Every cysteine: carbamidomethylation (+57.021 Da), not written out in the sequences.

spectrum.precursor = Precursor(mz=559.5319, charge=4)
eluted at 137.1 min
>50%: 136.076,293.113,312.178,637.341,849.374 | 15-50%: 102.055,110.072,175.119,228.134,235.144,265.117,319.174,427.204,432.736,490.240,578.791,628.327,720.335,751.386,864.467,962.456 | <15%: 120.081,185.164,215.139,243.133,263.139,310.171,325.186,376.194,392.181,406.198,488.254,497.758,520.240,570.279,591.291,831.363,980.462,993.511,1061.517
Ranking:
- EGAIHTEELVYELNPLDHR (prob. 99%)
Precursor error: +0.8 ppm | Matched intensity: 91% | Cleavages seen: 9 of 18 | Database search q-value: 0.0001 | Measured neutral mass: 2234.098 Da
Ion assignments:
136.076 imm(Y)
637.341 y(5)
849.374 b(8)-H2O
312.178 y(2)
293.113 YE internal
578.791 y(9)^2+
751.386 y(6)
319.174 y(5)^2+
102.055 a(1)
265.117 YE-CO internal
864.467 y(7)
720.335 b(7)-H2O
490.240 b(5)-H2O
427.204 y(3)
175.119 y(1)
235.144 VY-CO internal
110.072 imm(H)
628.327 y(10)^2+
432.736 y(7)^2+
228.134 LN internal
591.291 b(6)-H2O
488.254 y(8)-H2O^2+
406.198 YEL internal
1061.517 b(10)-H2O
263.139 VY internal
376.194 y(6)^2+
215.139 EL-CO internal
993.511 y(8)
980.462 b(9)
325.186 LNP internal
392.181 VYE internal
520.240 YELN internal
570.279 y(9)-NH3^2+
310.171 y(5)-H2O^2+
243.133 EL internal

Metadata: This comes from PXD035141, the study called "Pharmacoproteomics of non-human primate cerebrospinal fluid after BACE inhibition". The sample analysed here came from Macaca mulatta. Sample conditions: material: cerebrospinal fluid. The protein sample was treated with trypsin for digestion. Measured on Q Exactive (HCD).